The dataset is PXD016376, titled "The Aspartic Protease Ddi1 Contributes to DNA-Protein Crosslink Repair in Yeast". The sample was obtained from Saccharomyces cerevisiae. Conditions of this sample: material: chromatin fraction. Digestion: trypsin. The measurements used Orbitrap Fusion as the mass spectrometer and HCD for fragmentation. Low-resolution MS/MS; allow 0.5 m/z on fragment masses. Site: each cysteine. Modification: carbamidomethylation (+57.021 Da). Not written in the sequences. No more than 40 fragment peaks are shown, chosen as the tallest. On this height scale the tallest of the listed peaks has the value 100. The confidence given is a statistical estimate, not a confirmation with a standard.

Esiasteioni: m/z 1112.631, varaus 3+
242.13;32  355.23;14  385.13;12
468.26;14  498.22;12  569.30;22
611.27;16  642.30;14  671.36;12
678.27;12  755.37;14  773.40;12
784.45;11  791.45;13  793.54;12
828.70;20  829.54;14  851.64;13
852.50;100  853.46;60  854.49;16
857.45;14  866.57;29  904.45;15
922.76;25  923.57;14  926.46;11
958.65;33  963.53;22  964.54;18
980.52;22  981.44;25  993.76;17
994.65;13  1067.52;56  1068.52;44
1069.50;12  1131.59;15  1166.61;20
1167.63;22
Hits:
  LSSTSTTLLNLLSGLTAGLAAAIVSQPADTLLSK[Label:13C(6)15N(2)] - highly likely, 90%
Share of listed intensity explained: 63%; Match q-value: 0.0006; Protein: Mitochondrial phosphate carrier protein (MIR1, P23641); Location: 208-241; Protein's organism: Saccharomyces cerevisiae; Neutral mass: 3334.871 Da; Order not shown by the fragments: L1-T7, N10-L11, L12-L19, A22-I23, A28-D29, S33-K34
Fragment ions:
- y2, 242.13
- y3, 355.23
- y4, 468.26
- y5, 569.30
- y7, 755.37
- y8, 852.50
- y9, 980.52
- y10, 1067.52
- y11, 1166.61
- b7, 678.27
- b8, 791.45
- b9, 904.45
- b11, 1131.59
- b19 2+, 922.76
- b21 2+, 993.76
- y9-NH3, 963.53
- b8-H2O, 773.40
- y8 iso1, 853.46
- y9-NH3 iso1, 964.54
- y10 iso1, 1068.52